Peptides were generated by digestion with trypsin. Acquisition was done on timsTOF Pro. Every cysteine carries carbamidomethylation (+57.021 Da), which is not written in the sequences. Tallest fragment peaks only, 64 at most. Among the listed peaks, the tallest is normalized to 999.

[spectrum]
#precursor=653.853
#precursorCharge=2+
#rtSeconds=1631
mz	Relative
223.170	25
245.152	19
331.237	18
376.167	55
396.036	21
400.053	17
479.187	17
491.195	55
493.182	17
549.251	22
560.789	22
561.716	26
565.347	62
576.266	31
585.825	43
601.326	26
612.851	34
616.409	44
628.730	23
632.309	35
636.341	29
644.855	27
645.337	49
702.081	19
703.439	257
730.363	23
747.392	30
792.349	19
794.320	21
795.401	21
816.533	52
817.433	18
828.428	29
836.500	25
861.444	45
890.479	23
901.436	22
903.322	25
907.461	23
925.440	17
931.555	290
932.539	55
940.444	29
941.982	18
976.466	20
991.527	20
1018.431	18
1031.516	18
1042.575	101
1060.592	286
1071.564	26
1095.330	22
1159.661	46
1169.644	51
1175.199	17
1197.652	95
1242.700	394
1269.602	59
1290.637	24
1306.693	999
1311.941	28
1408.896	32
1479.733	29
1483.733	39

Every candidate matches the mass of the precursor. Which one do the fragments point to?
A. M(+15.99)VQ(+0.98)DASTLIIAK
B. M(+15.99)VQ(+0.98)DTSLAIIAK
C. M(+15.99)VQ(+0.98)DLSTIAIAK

C (M(+15.99)VQ(+0.98)DLSTIAIAK).

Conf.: 99%
Ions assigned:
mz,ion
1306.693,p
931.555,y9
1060.592,y10
703.439,y7
1042.575,y10-H2O
816.533,y8
645.337,p-NH3++
1159.661,y11
616.409,y6
644.855,p-H2O++
1071.564,b10-H2O
976.466,b9
792.349,b7
331.237,y3